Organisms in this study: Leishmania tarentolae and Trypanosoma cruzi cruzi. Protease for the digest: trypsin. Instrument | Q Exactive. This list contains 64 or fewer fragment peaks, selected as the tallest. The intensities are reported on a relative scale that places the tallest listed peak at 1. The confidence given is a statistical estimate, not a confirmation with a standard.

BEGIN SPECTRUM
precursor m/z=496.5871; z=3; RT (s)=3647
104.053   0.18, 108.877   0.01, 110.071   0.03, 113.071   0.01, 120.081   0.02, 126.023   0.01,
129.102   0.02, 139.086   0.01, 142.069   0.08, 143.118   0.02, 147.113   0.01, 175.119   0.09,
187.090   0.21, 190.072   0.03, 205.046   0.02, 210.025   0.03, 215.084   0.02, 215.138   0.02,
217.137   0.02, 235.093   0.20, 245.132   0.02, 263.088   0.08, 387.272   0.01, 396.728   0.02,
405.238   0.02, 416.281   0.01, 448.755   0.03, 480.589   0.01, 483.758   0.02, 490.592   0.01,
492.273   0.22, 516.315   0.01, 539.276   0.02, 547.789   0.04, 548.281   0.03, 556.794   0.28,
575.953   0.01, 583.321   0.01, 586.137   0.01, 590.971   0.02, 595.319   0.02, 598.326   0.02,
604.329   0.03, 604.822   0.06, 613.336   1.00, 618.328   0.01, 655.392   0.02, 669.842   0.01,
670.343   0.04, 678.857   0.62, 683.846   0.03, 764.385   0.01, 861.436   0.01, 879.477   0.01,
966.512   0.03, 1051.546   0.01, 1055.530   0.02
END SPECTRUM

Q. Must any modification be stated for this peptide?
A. No, none.

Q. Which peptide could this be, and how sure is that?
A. MMLESSHRELVR [high]

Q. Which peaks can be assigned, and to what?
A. 104.05 immonium M | 110.07 immonium H | 175.12 y1 | 217.14 internal ML-CO | 235.09 a2 | 245.13 internal ML | 263.09 b2 | 387.27 y3 | 396.73 y6-NH3++ | 405.24 y6++ | 448.76 y7++ | 483.76 y8-NH3++ | 492.27 y8++ | 516.32 y4 | 547.79 y9-H2O++ | 548.28 y9-NH3++ | 556.79 y9++ | 604.33 y10-H2O++ | 604.82 y10-NH3++ | 613.34 y10++ | 655.39 y5-NH3 | 670.34 y11-NH3++ | 678.86 y11++ | 879.48 y7-NH3 | 966.51 y8-NH3

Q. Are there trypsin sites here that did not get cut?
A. n = 1; after R8.

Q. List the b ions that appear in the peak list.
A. b2.